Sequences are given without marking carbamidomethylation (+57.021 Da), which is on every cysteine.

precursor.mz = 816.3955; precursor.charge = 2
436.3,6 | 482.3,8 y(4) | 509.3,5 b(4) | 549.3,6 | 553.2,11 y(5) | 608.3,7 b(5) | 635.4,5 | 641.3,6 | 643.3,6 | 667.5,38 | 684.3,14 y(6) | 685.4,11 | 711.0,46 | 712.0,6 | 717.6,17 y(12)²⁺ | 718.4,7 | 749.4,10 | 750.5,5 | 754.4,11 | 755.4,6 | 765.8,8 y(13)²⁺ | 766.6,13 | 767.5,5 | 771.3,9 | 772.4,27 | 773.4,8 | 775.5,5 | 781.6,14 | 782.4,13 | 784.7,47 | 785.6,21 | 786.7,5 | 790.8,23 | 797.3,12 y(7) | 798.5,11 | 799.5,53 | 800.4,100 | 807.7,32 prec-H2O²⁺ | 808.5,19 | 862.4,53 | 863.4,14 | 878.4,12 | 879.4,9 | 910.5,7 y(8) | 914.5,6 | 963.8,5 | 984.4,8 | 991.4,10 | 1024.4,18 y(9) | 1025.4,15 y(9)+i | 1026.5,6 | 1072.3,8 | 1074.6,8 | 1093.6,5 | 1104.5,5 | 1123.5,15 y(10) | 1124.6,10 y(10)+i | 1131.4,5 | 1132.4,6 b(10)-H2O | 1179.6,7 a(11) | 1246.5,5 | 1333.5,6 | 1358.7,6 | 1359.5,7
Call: TPYM[Oxidation]VNLLMAGYDK
ID confidence: 99%
Other possibilities: n/a
Mods: oxidation on M4
Elemental formula: C73H114N16O22S2
Calculated mass: 1630.7735 Da
Intensity explained: 21%
Bonds covered: 9 of 13
Observed mass: 1630.776 Da
Stretches of unproven order: Y3-M4, G11-K14

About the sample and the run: The biological material was derived from Magallana gigas. The sample: material: gill mitochondria; extract: phosphoprotein-enriched mitochondrial proteins. Protease used: trypsin. Expect fragment mass errors of up to 0.5 m/z.